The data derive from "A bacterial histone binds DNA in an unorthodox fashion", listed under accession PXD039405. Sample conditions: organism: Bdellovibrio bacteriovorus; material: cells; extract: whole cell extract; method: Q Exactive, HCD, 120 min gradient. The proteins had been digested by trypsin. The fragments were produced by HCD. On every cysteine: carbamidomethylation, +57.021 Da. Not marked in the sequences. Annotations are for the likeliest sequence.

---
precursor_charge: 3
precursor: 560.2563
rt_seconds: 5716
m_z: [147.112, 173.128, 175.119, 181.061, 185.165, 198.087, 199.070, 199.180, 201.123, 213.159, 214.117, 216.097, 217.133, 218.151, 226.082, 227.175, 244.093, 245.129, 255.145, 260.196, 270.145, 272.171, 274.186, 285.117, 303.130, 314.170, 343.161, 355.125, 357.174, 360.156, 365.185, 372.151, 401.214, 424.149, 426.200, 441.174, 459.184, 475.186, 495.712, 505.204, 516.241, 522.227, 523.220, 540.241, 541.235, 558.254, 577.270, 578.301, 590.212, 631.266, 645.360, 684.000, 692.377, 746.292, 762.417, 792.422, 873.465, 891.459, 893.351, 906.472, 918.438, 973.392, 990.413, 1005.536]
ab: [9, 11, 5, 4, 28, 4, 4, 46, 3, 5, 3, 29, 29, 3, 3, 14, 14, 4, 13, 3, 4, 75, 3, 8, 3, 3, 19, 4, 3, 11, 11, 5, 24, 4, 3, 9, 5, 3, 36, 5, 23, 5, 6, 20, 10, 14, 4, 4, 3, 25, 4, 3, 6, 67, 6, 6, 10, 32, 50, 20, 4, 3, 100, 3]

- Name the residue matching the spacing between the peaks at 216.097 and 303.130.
  The two peaks differ by 87.033; this matches serine (S), residue mass 87.032.

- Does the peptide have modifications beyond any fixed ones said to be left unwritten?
  Negative.

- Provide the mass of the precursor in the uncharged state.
  M = (m/z − 1.00728) × 3 = 1677.747 Da.

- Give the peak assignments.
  {"175.119": "y1 +R", "272.171": "y2 +P", "401.214": "y3 +E", "516.241": "y4 +D", "631.266": "y5 +D", "746.292": "y6 +D", "893.351": "y7 +F", "990.413": "y8 +P", "495.712": "y8^2", "216.097": "b2 +SQ", "303.130": "b3 +S", "255.145": "y2-17", "973.392": "y8-17", "198.087": "b2-18", "199.070": "b2-17", "285.117": "b3-18", "372.151": "b4-18", "459.184": "b5-18", "558.254": "b6-18", "185.165": "internal VI-28", "213.159": "internal VI", "217.133": "internal PF-28", "245.129": "internal PF", "360.156": "internal PFD", "590.212": "internal PFDDD"}

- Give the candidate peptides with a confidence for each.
  SQSSSVIPFDDDEPR [99%]

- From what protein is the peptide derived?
  Methyl accepting chemotaxis protein (Bd1872, Q6MLY1, Bdellovibrio bacteriovorus), residues 199 to 213.

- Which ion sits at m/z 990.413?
  Ion: y8. m/z: 990.413. Corresponds to the last 8 residues (PFDDDEPR), charge 1+.

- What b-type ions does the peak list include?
  b2 and b3.